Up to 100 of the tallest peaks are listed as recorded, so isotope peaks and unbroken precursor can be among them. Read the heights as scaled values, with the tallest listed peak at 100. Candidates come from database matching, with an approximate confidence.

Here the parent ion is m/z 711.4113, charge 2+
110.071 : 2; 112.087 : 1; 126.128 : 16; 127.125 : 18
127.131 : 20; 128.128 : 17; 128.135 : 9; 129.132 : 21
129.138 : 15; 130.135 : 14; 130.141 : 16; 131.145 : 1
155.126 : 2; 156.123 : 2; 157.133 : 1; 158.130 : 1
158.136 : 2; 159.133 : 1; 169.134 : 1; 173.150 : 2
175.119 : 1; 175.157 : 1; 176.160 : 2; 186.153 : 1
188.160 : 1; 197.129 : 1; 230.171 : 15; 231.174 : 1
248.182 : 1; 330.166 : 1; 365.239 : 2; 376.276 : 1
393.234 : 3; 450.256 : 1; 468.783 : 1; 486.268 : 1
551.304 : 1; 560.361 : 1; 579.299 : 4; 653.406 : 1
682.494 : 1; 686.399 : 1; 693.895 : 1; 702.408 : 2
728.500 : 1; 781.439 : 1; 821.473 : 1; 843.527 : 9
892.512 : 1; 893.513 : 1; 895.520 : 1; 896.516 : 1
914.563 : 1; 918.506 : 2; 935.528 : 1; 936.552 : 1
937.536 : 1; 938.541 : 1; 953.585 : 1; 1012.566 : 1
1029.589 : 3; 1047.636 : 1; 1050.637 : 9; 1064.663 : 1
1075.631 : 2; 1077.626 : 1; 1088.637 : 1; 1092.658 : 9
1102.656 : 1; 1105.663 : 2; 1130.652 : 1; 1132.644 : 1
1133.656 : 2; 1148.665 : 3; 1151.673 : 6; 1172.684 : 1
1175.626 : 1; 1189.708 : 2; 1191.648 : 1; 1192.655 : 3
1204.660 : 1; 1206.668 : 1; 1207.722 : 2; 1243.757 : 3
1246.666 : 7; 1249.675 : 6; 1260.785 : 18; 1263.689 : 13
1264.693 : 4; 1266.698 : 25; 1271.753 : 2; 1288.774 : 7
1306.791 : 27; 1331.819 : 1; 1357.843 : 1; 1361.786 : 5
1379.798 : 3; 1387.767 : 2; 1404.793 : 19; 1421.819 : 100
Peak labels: y3 +PVD = 330.166, y4 +R = 486.268, y5 +K[+229.1629] = 843.527, y7 +GE = 1029.589, b1 +[+229.1629]-Y = 393.234, b2 +G = 450.256, b3 +E = 579.299, b4 +K[+229.1629] = 936.552, b4++ = 468.783, b5 +R = 1092.658, b6 +P = 1189.708, b7 +V = 1288.774, y7-NH3 = 1012.566, b5-NH3 = 1075.631, b6-NH3 = 1172.684, b7-NH3 = 1271.753, a1 = 365.239, a3 = 551.304, a5 = 1064.663, a7 = 1260.785, precursor-H2O++ = 702.408, precursor = 1421.819, immonium R-NH3 = 112.087, intact tag = 230.171, tag reporter = 126.128, tag reporter = 127.125, tag reporter = 127.131, tag reporter = 128.128, tag reporter = 128.135, tag reporter = 129.132, tag reporter = 129.138, tag reporter = 130.135, tag reporter = 130.141, tag reporter = 131.145, intact tag isotope = 231.174
Ranking: {"[+229.1629]-YGEK[+229.1629]RPVD": 0.90}
Modifications: a TMT 6/10/11-plex tag on the N-terminus and a TMT 6/10/11-plex tag on K4; Elemental formula: C58[13C]8H106N14[15N]2O18; Calculated monoisotopic mass: 1420.8080 Da; Intensity explained: 64%; Backbone bonds with an ion: 7 of 7; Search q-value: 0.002; Precursor neutral mass: 1420.808 Da; Residues whose order the peaks leave open: none

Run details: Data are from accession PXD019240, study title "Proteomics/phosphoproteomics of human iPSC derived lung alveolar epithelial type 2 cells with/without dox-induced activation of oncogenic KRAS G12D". The sample was sourced from Homo sapiens. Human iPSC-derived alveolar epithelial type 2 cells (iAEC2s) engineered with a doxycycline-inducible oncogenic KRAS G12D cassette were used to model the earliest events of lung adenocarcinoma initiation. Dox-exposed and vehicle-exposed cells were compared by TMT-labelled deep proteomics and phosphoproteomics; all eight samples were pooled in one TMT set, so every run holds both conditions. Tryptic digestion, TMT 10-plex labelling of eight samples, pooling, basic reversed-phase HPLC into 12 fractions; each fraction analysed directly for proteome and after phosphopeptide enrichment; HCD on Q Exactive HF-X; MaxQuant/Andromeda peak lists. Conditions of this sample: strain: iPSC line with NKX2-1 GFP and SFTPC tdTomato reporters; material: iPSC-derived alveolar epithelial type 2 cells; genotype: doxycycline-inducible KRAS G12D in AAVS1; extract: whole proteome; tmt mix: doxycycline vs vehicle. Digestion enzyme: trypsin. Instrument for these spectra: Q Exactive HF-X. Peaks come from MaxQuant's processed lists, in which most multiply charged fragments are given as 1+.